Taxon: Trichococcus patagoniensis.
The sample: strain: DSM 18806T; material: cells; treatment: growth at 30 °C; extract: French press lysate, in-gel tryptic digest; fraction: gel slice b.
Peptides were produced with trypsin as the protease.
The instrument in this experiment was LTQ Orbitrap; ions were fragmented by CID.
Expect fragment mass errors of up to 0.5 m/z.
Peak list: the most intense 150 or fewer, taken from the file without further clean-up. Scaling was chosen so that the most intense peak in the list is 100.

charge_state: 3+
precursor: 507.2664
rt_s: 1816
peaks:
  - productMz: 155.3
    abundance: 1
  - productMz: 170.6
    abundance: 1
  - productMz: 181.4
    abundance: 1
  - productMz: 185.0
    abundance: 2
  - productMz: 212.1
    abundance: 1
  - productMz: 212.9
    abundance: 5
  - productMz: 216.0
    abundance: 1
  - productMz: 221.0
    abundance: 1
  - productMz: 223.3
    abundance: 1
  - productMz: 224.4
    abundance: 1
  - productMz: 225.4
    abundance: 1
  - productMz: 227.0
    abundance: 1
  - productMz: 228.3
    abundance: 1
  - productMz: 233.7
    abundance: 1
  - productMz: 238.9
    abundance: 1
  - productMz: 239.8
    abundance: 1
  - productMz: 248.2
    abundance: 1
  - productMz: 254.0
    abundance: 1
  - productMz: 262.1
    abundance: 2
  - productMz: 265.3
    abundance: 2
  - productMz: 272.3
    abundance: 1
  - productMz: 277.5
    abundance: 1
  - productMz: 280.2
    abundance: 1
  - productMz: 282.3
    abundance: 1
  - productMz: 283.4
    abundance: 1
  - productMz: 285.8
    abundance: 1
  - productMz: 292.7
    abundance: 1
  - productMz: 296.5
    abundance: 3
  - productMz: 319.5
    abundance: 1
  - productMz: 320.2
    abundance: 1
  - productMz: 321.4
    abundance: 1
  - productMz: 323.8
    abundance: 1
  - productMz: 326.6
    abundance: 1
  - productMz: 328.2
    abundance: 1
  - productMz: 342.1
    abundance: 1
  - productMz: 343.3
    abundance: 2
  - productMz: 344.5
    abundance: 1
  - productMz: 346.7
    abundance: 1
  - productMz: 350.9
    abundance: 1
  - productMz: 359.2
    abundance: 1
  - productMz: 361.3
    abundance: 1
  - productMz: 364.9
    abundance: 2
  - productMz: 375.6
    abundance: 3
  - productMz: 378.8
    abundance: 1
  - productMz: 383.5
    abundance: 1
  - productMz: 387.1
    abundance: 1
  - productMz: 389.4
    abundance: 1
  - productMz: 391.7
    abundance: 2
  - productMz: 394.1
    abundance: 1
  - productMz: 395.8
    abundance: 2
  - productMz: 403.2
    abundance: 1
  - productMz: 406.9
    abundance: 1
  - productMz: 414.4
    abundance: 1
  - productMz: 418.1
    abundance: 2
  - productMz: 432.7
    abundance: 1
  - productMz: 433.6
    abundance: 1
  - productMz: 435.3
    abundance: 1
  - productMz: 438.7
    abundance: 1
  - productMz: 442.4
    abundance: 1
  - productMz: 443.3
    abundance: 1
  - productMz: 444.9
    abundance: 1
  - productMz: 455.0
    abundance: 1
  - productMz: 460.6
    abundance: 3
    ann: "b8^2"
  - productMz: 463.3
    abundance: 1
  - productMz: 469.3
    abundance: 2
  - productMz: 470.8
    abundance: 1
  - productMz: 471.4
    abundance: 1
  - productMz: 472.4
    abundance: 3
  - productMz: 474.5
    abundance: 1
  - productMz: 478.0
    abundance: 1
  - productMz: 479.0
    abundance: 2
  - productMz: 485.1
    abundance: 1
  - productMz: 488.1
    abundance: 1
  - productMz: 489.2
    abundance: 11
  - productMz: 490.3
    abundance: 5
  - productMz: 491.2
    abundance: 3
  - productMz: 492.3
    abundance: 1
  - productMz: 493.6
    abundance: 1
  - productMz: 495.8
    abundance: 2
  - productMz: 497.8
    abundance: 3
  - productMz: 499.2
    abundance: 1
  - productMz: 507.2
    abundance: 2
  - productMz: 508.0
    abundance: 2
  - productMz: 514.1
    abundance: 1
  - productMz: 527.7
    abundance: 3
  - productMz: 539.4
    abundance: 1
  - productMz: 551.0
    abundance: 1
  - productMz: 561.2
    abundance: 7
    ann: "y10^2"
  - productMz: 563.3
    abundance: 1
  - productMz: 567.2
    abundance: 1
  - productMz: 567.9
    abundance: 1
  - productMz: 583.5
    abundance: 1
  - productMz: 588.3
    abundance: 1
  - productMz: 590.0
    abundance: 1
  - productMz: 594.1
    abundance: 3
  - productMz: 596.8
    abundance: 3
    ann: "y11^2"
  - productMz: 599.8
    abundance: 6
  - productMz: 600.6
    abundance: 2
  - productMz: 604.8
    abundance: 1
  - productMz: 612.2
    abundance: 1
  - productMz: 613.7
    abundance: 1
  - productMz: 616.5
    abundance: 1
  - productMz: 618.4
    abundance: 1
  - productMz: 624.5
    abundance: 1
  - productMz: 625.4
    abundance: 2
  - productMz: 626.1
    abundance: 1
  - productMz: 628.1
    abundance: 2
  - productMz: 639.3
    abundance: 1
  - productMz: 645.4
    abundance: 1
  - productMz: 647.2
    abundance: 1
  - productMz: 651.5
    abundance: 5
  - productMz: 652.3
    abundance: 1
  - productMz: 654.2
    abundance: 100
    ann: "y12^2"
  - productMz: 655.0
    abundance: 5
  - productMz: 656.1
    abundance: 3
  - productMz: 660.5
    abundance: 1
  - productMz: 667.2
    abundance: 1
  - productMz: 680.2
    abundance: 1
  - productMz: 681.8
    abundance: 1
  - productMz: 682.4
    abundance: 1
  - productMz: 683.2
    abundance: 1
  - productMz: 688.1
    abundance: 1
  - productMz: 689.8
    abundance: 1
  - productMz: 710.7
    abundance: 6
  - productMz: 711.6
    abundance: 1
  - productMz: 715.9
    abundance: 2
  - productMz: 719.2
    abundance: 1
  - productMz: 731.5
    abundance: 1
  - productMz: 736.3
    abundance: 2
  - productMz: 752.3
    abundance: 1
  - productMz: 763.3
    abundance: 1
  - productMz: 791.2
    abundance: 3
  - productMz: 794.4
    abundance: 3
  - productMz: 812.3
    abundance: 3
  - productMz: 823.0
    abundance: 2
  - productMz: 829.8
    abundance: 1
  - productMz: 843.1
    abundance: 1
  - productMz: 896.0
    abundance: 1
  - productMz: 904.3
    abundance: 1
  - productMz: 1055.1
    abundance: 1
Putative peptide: VIDAMFDKDAGLPK 0.99
Mods: none | Monoisotopic mass: 1518.7752 Da | Bonds covered: 4 of 13 | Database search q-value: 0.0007 | Source protein: 6-phospho-beta-glucosidase (C8U37_11279, A0A2T5IIZ9) | Protein positions: 220-233 | Measured neutral mass: 1518.777 Da | Stretches of unproven order: V1-I2, M5-K8, D9-K14